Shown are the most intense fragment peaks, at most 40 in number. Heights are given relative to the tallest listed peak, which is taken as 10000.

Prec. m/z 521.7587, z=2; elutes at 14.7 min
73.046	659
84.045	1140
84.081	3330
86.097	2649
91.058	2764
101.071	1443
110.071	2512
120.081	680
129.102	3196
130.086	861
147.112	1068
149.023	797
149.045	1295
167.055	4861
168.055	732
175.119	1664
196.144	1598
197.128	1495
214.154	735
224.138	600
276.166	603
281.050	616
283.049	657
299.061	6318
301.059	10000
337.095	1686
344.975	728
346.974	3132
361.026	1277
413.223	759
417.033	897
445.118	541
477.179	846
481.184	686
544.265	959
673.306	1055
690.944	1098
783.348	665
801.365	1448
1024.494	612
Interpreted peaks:
- y(1), 175.119
- y(2), 276.166
- y(3), 413.223
- y(4), 544.265
- y(5), 673.306
- y(6), 801.365
- y(6)-18, 783.348
- b(2)-18, 224.138
- a(1), 101.071
- a(2), 214.154
- immonium E-18, 84.045
- immonium L/I, 86.097
- immonium H, 110.071
Assignment: QLQEMHTR
Conf.: 99%
PTMs: none
Theoretical neutral mass: 1041.5026 Da
Precursor error: +0.3 ppm
Bond coverage: 6 of 7
Precursor neutral mass: 1041.503 Da

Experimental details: organism=Schistosoma mansoni. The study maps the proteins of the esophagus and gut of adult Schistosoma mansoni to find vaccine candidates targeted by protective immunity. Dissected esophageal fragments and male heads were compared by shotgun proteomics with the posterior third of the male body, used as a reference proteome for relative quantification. Sample details: material: male head; time: adult, 45 days after mouse infection; sex: male. Protein digestion was performed with trypsin.